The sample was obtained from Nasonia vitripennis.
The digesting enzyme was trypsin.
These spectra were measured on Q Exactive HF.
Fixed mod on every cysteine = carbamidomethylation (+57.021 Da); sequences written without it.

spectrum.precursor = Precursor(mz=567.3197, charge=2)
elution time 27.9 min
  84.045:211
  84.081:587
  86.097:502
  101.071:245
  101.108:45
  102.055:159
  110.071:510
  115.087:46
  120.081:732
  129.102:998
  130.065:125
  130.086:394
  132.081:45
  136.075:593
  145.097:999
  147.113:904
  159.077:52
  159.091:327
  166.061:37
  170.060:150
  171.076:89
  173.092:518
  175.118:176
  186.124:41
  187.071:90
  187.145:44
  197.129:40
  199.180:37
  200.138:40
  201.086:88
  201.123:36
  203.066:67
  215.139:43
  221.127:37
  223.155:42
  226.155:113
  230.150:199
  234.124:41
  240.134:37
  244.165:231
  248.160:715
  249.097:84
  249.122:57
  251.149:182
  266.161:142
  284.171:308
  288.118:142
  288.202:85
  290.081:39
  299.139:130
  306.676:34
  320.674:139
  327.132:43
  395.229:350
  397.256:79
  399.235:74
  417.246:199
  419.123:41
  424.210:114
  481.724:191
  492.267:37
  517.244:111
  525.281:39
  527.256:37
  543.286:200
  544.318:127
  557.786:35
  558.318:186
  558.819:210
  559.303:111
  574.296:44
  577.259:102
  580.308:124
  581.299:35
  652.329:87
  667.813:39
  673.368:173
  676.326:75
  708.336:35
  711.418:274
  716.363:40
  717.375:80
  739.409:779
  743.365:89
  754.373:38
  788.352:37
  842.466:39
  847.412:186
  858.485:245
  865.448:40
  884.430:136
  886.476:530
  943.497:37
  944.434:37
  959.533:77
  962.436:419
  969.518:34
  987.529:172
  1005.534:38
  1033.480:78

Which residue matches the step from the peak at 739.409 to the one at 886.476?
Measured gap 147.067 versus residue mass 147.068: a match to phenylalanine (F).

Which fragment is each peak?
- 147.11: y1 +K
- 248.16: y2 +T
- 395.23: y3 +F
- 399.24: b3 +RIE
- 543.29: b5 +GS
- 320.67: b6++ +P
- 739.41: b7 +V
- 886.48: b8 +F
- 987.53: b9 +T
- 129.10: y1-H2O
- 130.09: y1-NH3
- 230.15: y2-H2O
- 847.41: y8-NH3
- 424.21: y8-NH3++
- 525.28: b5-H2O
- 969.52: b9-H2O
- 711.42: a7
- 858.49: a8
- 959.53: a9
- 558.32: prec-H2O++
- 84.05: imm. E-H2O
- 84.08: imm. K-NH3
- 86.10: imm. L/I
- 101.11: imm. K
- 102.06: imm. E
- 120.08: imm. F
- 558.82: prec-H2O++ 13C

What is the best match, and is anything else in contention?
{"RIEGSPVFTK": "very strong, 99%"}

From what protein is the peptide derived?
Aminopeptidase (A0A7M7GI85), residues 705 to 714 (other genes whose proteins hold it: 1).

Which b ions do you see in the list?
b3, b5, b6, b7, b8 and b9.